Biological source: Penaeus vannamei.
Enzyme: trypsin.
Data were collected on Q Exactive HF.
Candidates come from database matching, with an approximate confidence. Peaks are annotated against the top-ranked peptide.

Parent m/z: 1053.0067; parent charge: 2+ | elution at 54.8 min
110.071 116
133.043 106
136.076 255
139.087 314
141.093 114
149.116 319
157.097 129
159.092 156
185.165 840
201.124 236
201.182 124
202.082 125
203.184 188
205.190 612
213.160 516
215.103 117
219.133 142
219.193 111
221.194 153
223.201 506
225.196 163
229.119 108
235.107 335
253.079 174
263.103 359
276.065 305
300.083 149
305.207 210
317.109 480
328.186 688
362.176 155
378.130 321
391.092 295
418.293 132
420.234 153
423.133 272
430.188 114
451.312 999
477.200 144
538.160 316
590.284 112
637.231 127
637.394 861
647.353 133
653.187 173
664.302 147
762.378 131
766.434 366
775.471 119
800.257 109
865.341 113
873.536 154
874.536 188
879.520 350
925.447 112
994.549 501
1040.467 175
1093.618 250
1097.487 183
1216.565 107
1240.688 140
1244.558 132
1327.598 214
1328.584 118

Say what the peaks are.
y1 (451.312), y2 (637.394), a2 (185.165), b3 (328.186), b2 (213.160), y5 (994.549), y3 (766.434), y4 (879.520), internal-DFD (378.130), internal-DFDC(cam) (538.160), internal-DC(cam)D (391.092), internal-FDC(cam) (423.133), y6 (1093.618), imm(W) (159.092), internal-VDFD (477.200), y7 (1240.688), b7 (865.341), b5 (590.284), imm(C(cam)) (133.043)

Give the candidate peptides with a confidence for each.
#1 IVDFDC(cam)DFVDLEWK(itraq8) (0.99)

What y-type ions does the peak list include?
y1, y2, y3, y4, y5, y6 and y7.

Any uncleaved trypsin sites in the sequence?
None.

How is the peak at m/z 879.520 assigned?
m/z 879.520 is assigned as y4, that is, the last 4 residues (LEWK), charge 1+.